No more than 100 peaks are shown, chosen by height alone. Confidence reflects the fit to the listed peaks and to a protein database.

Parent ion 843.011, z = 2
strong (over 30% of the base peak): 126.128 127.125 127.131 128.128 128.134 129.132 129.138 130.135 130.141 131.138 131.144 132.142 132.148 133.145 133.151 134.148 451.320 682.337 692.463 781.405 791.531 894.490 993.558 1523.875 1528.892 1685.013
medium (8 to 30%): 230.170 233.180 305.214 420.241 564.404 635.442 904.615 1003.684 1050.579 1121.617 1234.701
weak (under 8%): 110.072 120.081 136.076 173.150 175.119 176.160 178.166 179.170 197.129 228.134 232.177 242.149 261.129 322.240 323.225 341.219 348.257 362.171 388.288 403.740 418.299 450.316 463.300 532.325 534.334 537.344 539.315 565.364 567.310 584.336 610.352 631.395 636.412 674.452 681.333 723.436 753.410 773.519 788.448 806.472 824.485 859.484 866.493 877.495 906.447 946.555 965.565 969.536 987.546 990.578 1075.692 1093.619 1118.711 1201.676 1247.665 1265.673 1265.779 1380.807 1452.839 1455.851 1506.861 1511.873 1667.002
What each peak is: y1 +K(tmtpro) (451.320), y2 +L (564.404), y3 +A (635.442), y4 +G (692.463), y5 +V (791.531), y6 +I (904.615), y7 +V (1003.684), y8 +D (1118.711), y9 +F (1265.779), b1 +(tmtpro)-D (420.241), b2 +F (567.310), b3 +D (682.337), b4 +V (781.405), b5 +I (894.490), b6 +V (993.558), b7 +G (1050.579), b8 +A (1121.617), b9 +L (1234.701), y4-18 (674.452), a2 (539.315), a4 (753.410), a5 (866.493), a6 (965.565), a8 (1093.619), prec (1685.013), internal VGA (228.134), internal GAL (242.149), internal IVGA (341.219), internal FDV (362.171), Imm-F (120.081), cleaved tag (305.214), reporter (126.128), reporter (127.125), reporter (127.131), reporter (128.128), reporter (128.134), reporter (129.132), reporter (129.138), reporter (130.135), reporter (130.141), reporter (131.138), reporter (131.144), reporter (132.142), reporter (132.148), reporter (133.145), reporter (133.151), reporter (134.148)
Possible identities: {"(tmtpro)-DFDVIVGALK(tmtpro)": "almost certain, 99%"}
Molecular formula: C66[13C]14H131N13[15N]4O21; Monoisotopic mass: 1684.0057 Da; Share of listed intensity explained: 88%; Cleavages seen: 9 of 9; Order not fixed by the main ion series: none

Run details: organism=Python bivittatus. Recorded for this sample: material: heart ventricle tissue; mixed: pooled feeding timepoints (TMT multiplex). Proteolytic enzyme: trypsin. Analysis was carried out on Q Exactive HF-X. These are deconvoluted peaks, so an ion of higher charge, the precursor included, can appear at its 1+ m/z.